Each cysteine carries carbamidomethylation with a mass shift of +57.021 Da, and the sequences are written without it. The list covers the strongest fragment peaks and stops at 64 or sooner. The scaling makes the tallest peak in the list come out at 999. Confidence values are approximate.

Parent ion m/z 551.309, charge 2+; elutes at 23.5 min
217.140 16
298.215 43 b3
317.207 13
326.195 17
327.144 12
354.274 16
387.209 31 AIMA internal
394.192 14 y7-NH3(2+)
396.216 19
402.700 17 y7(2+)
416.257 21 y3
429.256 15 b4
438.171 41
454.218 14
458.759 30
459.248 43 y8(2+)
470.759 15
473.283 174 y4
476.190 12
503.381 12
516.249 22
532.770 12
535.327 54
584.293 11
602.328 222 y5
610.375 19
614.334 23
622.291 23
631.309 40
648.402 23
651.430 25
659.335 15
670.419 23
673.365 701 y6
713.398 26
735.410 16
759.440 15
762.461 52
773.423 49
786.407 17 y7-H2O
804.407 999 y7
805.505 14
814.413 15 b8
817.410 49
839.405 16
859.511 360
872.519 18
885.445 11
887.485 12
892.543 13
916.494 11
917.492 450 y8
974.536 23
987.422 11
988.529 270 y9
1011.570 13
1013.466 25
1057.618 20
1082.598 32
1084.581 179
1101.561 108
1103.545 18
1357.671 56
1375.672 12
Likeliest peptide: IAIMAEGQLR, very high
Mods: none | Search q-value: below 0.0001 | Precursor neutral mass: 1100.603 Da | Order not fixed by the main ion series: L9-R10

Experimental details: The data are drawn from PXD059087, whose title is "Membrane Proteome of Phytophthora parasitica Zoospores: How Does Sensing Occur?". Origin (species): Phytophthora nicotianae. Experimental condition: material: zoospore flagella membrane fraction; time: zoospore stage; medium: V8 liquid medium, then 2% water agar for 7 days, zoospores released in water; extract: membrane-enriched (Mem-PER), SDS-PAGE gel band in-gel tryptic digest. Cleavage enzyme: trypsin. Data acquired on timsTOF Pro.